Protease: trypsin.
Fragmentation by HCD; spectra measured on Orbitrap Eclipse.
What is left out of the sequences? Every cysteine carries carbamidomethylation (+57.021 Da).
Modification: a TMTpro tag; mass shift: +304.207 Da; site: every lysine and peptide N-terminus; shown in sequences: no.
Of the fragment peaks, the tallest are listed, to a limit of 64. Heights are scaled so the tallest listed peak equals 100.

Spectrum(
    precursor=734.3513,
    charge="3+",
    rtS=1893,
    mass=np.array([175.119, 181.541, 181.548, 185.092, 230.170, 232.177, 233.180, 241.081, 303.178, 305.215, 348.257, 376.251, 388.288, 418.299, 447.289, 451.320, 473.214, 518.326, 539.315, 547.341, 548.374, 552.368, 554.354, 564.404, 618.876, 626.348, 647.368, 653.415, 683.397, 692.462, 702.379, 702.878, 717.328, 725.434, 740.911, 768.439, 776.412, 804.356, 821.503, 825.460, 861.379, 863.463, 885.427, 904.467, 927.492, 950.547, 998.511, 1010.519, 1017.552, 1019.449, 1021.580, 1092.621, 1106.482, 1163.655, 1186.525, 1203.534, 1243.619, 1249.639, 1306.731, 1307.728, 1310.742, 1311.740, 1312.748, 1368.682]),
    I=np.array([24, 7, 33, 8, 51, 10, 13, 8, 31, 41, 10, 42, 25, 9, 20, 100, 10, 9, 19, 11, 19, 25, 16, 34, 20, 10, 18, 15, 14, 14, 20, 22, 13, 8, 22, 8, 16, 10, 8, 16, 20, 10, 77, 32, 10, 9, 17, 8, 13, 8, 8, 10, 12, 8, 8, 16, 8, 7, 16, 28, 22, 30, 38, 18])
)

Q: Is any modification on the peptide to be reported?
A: No, none to report.

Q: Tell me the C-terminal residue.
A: R, arginine.

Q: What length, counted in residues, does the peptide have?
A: 22 residues.

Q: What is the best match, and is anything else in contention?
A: AYSGSDLPSGTGSGGGGADGAR (prob. 99%)

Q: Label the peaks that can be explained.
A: [(175.12, "y1+"), (303.18, "y3+"), (717.33, "y9+"), (804.36, "y10+"), (861.38, "y11+"), (1019.45, "y13+"), (1106.48, "y14+"), (1203.53, "y15+"), (376.25, "b1+"), (539.32, "b2+"), (626.35, "b3+"), (885.43, "b6+"), (998.51, "b7+"), (348.26, "a1+"), (305.22, "intact tag")]